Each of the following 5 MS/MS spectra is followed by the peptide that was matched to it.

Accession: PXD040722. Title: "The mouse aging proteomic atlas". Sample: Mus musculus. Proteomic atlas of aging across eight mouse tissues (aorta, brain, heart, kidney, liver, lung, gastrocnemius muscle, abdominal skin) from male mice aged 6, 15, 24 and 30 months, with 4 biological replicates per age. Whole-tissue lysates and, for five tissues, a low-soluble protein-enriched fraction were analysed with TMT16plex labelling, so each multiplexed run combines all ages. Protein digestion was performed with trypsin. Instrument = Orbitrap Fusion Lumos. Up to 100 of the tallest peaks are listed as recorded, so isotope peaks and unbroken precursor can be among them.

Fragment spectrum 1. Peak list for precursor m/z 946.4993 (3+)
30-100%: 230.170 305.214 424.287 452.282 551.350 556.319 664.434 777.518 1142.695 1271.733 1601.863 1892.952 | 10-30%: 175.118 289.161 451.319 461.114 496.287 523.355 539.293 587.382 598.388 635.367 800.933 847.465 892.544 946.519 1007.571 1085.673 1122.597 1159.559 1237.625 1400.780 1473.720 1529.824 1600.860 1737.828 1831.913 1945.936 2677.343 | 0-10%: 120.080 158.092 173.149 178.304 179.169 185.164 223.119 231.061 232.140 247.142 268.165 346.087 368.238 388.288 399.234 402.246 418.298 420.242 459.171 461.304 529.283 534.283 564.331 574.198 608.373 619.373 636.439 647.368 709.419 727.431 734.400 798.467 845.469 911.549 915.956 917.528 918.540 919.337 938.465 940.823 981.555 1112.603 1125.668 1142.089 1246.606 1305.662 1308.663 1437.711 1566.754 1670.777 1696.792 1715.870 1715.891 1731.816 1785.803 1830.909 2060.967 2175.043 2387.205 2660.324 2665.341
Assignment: (+304.21)-FVLLDDDDAEEEGPK(+304.21)PGLGGR [99%]
Fragment assignments: y1 175.12; y2 232.14; y3 289.16; y4 402.25; y6 556.32; y8 1085.67; y9 1142.70; y10 1271.73; y11 1400.78; y12 1529.82; y13 1600.86; y13++ 800.93; y14 1715.89; y15 1830.91; y15++ 915.96; y16 1945.94; y17 2060.97; b1 452.28; b2 551.35; b3 664.43; b4 777.52; b5 892.54; b6 1007.57; b7 1122.60; b8 1237.63; b9 1308.66; b10 1437.71; b11 1566.75; y1-NH3 158.09; y6-NH3 539.29; y9-NH3 1125.67; a1 424.29; a2 523.36; a3 636.44; precursor-NH3+++ 940.82; internal-DD 231.06; internal-PGL 268.17; internal-DDD 346.09; internal-LDDD 459.17; internal-DDDD 461.11; internal-GPK(+304.21) 587.38; F immonium 120.08; tag ion 305.21

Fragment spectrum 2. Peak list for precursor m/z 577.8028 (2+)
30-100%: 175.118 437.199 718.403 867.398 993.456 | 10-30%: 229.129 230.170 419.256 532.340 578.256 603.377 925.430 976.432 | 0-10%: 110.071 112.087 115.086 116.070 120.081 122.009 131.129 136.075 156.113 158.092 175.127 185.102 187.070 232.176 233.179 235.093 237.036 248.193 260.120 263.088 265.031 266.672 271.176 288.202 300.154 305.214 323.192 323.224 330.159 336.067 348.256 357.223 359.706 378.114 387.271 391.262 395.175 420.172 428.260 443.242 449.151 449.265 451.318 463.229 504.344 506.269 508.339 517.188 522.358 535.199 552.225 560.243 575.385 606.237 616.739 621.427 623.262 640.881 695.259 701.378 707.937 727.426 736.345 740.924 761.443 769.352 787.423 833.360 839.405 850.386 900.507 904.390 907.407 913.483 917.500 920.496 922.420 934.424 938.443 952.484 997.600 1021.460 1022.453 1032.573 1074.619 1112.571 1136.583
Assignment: [+304.2071]-NLADC[+45.9877]LR [90%]
Fragment assignments: y1 175.12; y2 288.20; y3 437.20; y4 552.23; y5 623.26; y6 736.35; b1 419.26; b2 532.34; b3 603.38; b4 718.40; b5 867.40; y1-NH3 158.09; y2-NH3 271.18; y3-NH3 420.17; y4-NH3 535.20; y5-NH3 606.24; b4-NH3 701.38; a1 391.26; a2 504.34; a3 575.39; a5 839.41; internal-AD 187.07; internal-C[+45.9877]L-CO 235.09; internal-DC[+45.9877]-CO 237.04; internal-C[+45.9877]L 263.09; internal-DC[+45.9877] 265.03; internal-LAD 300.15; internal-ADC[+45.9877] 336.07; internal-DC[+45.9877]L 378.11; internal-LADC[+45.9877] 449.15; R-NH3 immonium 112.09; tag ion 305.21

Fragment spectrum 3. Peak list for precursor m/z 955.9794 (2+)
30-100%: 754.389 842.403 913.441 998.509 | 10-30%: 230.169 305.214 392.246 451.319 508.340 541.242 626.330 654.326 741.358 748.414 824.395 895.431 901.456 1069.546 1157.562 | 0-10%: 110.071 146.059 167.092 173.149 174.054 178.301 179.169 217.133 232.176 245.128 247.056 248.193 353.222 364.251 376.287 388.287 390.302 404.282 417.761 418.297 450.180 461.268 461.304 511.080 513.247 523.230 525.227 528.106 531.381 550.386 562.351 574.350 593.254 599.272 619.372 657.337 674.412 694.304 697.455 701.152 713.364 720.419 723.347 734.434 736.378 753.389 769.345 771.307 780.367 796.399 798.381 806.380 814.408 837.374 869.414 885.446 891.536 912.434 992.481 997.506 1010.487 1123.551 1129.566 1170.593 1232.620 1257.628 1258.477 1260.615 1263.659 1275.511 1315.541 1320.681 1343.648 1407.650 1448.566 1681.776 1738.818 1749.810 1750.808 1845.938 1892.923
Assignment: [+304.2071]-SC[+45.9877]ISTAPFPC[+45.9877]GK[+304.2071] [90%]
Fragment assignments: y1 451.32; y2 508.34; y3 657.34; y4 754.39; y5 901.46; y6 998.51; y7 1069.55; y8 1170.59; y9 1257.63; b1 392.25; b2 541.24; b3 654.33; b4 741.36; b5 842.40; b6 913.44; b7 1010.49; b8 1157.56; y4-H2O 736.38; b2-H2O 523.23; b4-H2O 723.35; b5-H2O 824.40; b6-H2O 895.43; b7-H2O 992.48; a1 364.25; a2 513.25; a3 626.33; a4 713.36; a5 814.41; a6 885.45; a8 1129.57; internal-PF-CO 217.13; internal-PF 245.13; internal-PC[+45.9877] 247.06; tag ion 305.21

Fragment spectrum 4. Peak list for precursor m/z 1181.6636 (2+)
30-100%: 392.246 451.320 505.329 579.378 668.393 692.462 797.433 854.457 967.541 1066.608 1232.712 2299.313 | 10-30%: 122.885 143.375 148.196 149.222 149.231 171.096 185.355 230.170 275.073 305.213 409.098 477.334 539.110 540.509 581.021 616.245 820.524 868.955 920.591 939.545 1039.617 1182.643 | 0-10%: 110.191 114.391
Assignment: (+304.21)-SLYEGLVM(+15.99)TEVQIQK(+304.21) [99%]
Fragment assignments: y1 451.32; y2 579.38; y3 692.46; y4 820.52; b1 392.25; b2 505.33; b3 668.39; b4 797.43; b5 854.46; b6 967.54; b7 1066.61; y8-CH4SO 1232.71; a2 477.33; a6 939.55; tag ion 305.21

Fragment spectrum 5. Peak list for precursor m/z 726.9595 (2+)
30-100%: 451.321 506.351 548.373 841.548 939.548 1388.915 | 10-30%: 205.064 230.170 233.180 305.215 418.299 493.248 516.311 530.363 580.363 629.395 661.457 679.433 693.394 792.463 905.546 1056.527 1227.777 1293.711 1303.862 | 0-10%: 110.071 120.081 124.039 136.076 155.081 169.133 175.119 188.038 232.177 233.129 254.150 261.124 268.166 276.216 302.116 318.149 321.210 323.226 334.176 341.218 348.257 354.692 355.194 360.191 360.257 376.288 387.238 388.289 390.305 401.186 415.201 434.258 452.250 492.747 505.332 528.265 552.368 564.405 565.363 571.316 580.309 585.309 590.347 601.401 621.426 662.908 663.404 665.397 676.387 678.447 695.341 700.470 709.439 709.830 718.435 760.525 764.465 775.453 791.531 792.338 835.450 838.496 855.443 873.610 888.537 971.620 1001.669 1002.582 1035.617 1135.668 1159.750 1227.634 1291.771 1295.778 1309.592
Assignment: (+304.21)-M(+15.99)QLVLPK(+304.21) [99%]
Fragment assignments: y1 451.32; y2 548.37; y3 661.46; y4 760.53; y5 873.61; y6 1001.67; b1 452.25; b2 580.31; b3 693.39; b4 792.46; b5 905.55; y2-H2O 530.36; b2-CH4SO 516.31; b3-CH4SO 629.40; b5-CH4SO 841.55; a3 665.40; a4 764.47; internal-QLV 341.22; tag ion 305.22